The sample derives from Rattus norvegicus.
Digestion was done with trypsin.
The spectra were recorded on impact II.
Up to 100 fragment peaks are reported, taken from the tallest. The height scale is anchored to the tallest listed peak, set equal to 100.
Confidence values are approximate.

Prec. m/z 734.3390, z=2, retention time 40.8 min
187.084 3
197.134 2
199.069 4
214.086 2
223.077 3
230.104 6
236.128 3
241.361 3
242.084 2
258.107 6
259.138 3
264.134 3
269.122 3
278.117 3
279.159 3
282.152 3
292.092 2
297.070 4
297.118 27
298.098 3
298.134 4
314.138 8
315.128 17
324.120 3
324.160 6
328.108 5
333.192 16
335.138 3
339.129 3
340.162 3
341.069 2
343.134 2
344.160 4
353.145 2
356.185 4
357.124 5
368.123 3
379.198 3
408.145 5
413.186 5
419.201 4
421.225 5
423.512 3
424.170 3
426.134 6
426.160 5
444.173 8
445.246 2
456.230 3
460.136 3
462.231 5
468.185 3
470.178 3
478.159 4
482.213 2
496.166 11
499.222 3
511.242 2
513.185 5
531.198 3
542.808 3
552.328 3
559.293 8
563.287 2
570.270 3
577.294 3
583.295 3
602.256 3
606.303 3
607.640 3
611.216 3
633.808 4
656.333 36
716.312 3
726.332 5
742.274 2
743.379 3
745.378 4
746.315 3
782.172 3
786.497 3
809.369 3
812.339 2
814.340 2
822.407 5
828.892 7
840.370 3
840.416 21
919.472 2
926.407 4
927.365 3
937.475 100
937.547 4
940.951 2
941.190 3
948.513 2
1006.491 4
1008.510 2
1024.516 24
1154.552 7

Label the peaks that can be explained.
[(333.192, "y2 +WK"), (462.231, "y3 +E"), (559.293, "y4 +P"), (656.333, "y5 +P"), (743.379, "y6 +S"), (840.416, "y7 +P"), (937.475, "y8 +P"), (1024.516, "y9 +S"), (315.128, "b3 +EGQ"), (444.173, "b4 +E"), (531.198, "b5 +S"), (812.339, "b8 +PPS"), (726.332, "y6-NH3"), (822.407, "y7-H2O"), (919.472, "y8-H2O"), (1006.491, "y9-H2O"), (297.118, "b3-H2O"), (298.098, "b3-NH3"), (426.160, "b4-H2O"), (513.185, "b5-H2O"), (258.107, "internal-QE"), (379.198, "internal-PPSP")]

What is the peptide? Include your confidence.
EGQESPPSPPEWK (0.99)

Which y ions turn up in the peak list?
y2, y3, y4, y5, y6, y7, y8 and y9.

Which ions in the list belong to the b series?
b3, b4, b5 and b8.

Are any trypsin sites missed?
Zero missed sites.

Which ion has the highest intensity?
m/z 937.475 is y8: the last 8 residues (PPSPPEWK), charge 1+.